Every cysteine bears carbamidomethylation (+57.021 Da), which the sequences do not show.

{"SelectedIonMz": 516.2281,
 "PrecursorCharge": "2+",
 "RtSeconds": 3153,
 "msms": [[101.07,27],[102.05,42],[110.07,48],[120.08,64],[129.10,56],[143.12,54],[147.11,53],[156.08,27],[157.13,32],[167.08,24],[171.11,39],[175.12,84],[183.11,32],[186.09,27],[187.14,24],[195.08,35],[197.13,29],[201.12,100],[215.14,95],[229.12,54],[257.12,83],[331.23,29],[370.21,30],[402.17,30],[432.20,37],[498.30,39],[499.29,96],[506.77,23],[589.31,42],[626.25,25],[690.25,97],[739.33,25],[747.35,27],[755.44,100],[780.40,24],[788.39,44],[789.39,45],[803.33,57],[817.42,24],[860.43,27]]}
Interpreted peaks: 156.08 y1, 690.25 y7, 803.33 y8, 402.17 y8++, 229.12 b2, 626.25 y7-CH4SO, 739.33 y8-CH4SO, 102.05 a1, 201.12 a2, 110.07 imm. H
Match: EVLGDM(+15.99)SGAH - 90%
PTMs: oxidation on M6 | Chemical formula: C41H66N12O17S | Calculated monoisotopic mass: 1030.4390 Da | Error: +2.6 ppm | Explained intensity: 27% | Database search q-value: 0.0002 | Observed mass: 1030.442 Da | Order not fixed by the main ion series: E1-V2, G4-A9

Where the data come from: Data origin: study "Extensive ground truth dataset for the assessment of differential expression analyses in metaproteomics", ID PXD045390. Proteins were proteolysed with trypsin. The mass spectrometer used was Orbitrap Exploris 480, with HCD as the fragmentation method.